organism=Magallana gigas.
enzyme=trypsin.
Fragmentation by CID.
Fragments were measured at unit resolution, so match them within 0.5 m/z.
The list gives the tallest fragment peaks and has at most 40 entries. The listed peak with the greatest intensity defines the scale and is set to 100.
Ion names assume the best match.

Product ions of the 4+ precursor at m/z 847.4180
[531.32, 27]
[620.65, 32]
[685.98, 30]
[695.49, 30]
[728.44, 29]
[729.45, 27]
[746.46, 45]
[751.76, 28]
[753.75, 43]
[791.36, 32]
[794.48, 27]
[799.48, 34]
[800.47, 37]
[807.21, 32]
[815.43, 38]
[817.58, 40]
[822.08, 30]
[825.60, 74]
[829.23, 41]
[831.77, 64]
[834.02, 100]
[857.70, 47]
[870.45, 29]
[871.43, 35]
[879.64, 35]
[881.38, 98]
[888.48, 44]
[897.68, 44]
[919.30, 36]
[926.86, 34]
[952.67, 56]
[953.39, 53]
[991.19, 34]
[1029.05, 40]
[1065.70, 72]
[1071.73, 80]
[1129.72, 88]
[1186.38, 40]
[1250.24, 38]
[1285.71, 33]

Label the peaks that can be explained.
y4	531.32
y6 +NT	746.46
y7 +A	817.58
y8 +A	888.48
y10 +LQ	1129.72
b10^2	620.65
b11^2 +M	685.98
b12^2 +M	751.76
b17^2	1065.70
b19^2 +KL	1186.38
b19^3	791.36
b20^2 +Q	1250.24
b20^3	834.02
b21^2 +A	1285.71
b21^3	857.70
b22^3 +A	881.38
y6-H2O	728.44
y14^2 or b13^2	815.43
y15^2 or b14^2	879.64

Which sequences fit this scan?
IRNELNEQIEMMQQENEKLQAANTDLQR (very strong)

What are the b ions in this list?
b10, b11, b12, b17, b19, b20, b21 and b22.

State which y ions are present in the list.
y4, y6, y7, y8 and y10.

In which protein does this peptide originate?
Rootletin-like coiled-coil domain-containing protein (A0A8W8K042), residues 658 to 685 (not unique: other genes encoding it, 1).